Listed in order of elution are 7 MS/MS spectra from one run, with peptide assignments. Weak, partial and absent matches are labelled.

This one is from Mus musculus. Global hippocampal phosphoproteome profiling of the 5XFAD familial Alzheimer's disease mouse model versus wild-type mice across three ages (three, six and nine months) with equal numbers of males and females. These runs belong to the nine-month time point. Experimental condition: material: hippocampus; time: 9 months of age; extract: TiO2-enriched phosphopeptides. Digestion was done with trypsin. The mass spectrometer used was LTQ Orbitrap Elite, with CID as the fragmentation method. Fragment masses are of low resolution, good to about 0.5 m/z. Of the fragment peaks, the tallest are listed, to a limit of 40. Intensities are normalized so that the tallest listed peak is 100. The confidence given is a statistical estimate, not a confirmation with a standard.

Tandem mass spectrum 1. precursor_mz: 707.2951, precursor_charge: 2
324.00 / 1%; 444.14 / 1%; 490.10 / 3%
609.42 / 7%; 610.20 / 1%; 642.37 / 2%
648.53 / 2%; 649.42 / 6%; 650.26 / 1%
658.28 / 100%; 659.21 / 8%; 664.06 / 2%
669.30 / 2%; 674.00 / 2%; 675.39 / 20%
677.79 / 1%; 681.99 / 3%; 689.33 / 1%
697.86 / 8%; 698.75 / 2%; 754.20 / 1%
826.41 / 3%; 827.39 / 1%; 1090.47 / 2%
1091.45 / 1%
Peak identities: 642.37 [y6], 826.41 [y8], 1090.47 [y10], 490.10 [b4-H3PO4], 754.20 [b6-H2O], 658.28 [precursor-H3PO4 2+], 697.86 [precursor-H2O 2+], 827.39 [y8 M+1], 1091.45 [y10 M+1]
Best candidate: RS(ph)PS(ph)PSPTPEAK, medium

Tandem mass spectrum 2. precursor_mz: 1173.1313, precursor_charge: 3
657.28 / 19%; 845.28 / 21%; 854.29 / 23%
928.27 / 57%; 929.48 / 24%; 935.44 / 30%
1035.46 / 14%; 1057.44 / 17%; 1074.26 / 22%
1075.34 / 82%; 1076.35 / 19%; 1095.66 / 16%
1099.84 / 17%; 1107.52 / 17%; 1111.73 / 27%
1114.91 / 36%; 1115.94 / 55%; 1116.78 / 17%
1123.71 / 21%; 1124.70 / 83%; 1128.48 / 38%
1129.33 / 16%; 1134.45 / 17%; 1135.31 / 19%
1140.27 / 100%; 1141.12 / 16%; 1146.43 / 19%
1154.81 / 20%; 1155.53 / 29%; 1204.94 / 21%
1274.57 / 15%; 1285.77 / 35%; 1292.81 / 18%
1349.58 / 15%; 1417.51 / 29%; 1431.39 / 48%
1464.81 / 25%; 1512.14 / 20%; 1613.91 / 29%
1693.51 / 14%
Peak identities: no ion series assigned
Best candidate: none found

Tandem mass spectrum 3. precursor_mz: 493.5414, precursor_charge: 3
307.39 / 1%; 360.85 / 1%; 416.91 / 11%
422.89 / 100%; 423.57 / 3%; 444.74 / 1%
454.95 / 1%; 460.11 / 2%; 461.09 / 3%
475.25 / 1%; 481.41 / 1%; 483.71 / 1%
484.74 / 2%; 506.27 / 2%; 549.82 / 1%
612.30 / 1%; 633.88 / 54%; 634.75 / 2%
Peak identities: no ion series assigned
Best candidate: not identified

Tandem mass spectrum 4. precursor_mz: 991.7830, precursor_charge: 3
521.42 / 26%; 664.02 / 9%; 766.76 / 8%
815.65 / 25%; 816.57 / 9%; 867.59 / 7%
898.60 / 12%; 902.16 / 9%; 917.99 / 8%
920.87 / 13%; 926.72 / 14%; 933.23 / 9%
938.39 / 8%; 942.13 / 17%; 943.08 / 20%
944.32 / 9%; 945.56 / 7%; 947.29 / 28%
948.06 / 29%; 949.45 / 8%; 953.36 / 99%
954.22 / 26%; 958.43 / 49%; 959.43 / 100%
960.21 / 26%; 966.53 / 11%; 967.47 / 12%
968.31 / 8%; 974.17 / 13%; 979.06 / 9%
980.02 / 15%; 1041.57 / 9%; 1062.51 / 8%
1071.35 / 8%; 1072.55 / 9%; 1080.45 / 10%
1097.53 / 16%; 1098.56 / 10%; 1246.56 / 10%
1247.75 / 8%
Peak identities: 1041.57 [y9], 521.42 [y9 2+], 815.65 [y15 2+], 967.47 [b8], 1080.45 [b9], 949.45 [b8-H2O], 1062.51 [b9-H2O], 1246.56 [b11-H3PO4], 917.99 [b17-H3PO4 2+], 966.53 [b18-H3PO4 2+], 766.76 [y15-H3PO4 2+ or y14 2+], 959.43 [precursor-H3PO4 3+], 968.31 [b8 M+1], 1247.75 [b11-H3PO4 M+1]
Best candidate: EVHDELEDLPS(ph)PPPPLSPPPTTS(ph)PHK, medium; EVHDELEDLPS(ph)PPPPLSPPPTT(ph)SPHK, very low; EVHDELEDLPS(ph)PPPPLSPPPT(ph)TSPHK, very low
Positional isomers that this scan does not fully resolve.

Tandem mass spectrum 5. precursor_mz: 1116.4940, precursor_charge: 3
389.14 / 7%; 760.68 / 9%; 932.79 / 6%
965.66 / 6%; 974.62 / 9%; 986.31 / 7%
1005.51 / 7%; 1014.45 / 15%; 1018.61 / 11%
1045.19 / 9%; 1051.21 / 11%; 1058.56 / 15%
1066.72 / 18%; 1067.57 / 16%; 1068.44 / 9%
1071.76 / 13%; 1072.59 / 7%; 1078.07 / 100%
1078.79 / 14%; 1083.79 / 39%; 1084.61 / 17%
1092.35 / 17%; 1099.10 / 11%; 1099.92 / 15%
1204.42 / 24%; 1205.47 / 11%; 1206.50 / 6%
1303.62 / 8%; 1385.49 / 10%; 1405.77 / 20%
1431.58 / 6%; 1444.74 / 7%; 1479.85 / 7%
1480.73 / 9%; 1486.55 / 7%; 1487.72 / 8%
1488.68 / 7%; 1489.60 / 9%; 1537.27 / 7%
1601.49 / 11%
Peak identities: 389.14 [y3], 1204.42 [y10], 1385.49 [y11], 1486.55 [y12], 1405.77 [y24 2+], 1489.60 [y25 2+], 1444.74 [b24 2+], 1099.92 [y18-H2O 2+], 760.68 [b14-H3PO4 2+], 932.79 [b17-H3PO4 2+], 1431.58 [b25-H3PO4 2+], 1487.72 [b26-H3PO4 2+], 1601.49 [b27 2+ or y27-H2O 2+], 1083.79 [precursor-H3PO4 3+], 1205.47 [y10 M+1]
Best candidate: KLES(ph)PPPSTNPFLEDETT(ph)PEM(ox)EELALEK, medium; KLESPPPS(ph)TNPFLEDETT(ph)PEM(ox)EELALEK, very low; KLES(ph)PPPSTNPFLEDET(ph)TPEM(ox)EELALEK, very low
Positional isomers that this scan does not fully resolve.

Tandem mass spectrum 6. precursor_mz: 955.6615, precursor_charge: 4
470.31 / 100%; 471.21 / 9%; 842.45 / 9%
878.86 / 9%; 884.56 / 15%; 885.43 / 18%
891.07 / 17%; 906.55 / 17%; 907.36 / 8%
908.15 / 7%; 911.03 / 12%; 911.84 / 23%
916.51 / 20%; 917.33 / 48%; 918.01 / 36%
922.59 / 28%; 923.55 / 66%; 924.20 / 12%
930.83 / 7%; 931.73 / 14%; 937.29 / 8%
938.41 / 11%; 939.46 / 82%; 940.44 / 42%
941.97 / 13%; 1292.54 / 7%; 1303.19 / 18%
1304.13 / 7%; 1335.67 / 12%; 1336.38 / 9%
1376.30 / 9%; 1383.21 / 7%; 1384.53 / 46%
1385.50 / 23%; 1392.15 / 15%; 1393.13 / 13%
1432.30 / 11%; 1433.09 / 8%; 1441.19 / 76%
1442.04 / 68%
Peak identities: 842.45 [y8], 939.46 [y9], 470.31 [y9 2+], 1303.19 [b24 2+], 1384.53 [b25 2+], 1441.19 [b26 2+], 922.59 [y9-NH3], 938.41 [y17-H2O 2+], 1335.67 [b25-H3PO4 2+], 1392.15 [b26-H3PO4 2+], 940.44 [y9 M+1]
Best candidate: GHDLS(ph)PLASDILTNTSGS(ph)M(ox)DEGDDYLPPTTPAVEK, very low; GHDLS(ph)PLASDILTNTS(ph)GSM(ox)DEGDDYLPPTTPAVEK, very low; GHDLS(ph)PLAS(ph)DILTNTSGSM(ox)DEGDDYLPPTTPAVEK, very low; GHDLS(ph)PLASDILTNT(ph)SGSM(ox)DEGDDYLPPTTPAVEK, very low
Positional isomers that this scan does not fully resolve.

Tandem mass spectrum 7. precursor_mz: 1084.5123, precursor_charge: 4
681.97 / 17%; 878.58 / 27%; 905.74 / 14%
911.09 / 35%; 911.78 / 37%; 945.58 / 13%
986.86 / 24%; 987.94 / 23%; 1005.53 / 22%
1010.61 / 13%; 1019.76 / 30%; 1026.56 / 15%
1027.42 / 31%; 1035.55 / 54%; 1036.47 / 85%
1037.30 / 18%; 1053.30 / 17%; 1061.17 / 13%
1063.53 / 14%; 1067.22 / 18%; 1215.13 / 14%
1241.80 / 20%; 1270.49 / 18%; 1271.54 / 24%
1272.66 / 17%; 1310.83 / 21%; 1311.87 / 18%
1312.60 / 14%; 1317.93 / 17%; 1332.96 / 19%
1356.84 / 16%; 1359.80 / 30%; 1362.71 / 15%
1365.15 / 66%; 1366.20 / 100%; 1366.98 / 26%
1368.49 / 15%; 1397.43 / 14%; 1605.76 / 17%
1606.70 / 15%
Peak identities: no ion series assigned
Best candidate: unknown